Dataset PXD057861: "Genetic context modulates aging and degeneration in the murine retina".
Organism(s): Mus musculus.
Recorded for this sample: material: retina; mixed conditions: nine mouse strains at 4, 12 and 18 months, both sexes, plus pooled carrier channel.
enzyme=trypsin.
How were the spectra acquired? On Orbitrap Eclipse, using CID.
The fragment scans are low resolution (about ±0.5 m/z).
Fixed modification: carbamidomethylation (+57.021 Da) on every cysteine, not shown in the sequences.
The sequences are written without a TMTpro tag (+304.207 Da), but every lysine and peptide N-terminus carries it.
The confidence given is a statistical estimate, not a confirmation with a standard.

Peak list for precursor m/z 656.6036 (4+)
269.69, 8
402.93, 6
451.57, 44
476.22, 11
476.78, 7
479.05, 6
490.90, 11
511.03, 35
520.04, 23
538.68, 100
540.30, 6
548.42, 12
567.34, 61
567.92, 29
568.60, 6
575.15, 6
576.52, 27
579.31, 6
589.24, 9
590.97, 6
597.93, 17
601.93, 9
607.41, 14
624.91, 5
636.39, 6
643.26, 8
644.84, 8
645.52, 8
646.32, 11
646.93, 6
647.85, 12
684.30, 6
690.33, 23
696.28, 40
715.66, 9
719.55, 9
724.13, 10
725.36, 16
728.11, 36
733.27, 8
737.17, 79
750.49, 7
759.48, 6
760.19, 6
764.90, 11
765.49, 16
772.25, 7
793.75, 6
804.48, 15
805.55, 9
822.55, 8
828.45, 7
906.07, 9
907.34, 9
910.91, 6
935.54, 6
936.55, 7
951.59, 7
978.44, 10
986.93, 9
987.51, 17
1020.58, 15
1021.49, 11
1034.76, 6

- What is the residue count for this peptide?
  Peptide length = 18 residues.

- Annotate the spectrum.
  {"y1": 451.57, "y2": 538.68, "y9^2": 597.93, "y11^2": 737.17, "y12^2": 793.75, "y14^2": 910.91, "b4": 804.48, "b5": 951.59, "b11^2": 822.55, "y9-H2O^2": 589.24, "y11-H2O^2": 728.11, "b15-H2O^2": 978.44, "b16-H2O^2": 1034.76, "b9^2 or b3-H2O": 715.66, "b4 13C": 805.55}

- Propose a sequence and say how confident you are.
  LEWAFSLYDVDGNGTISK
Est. probability: 99%

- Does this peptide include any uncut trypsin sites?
  There are none.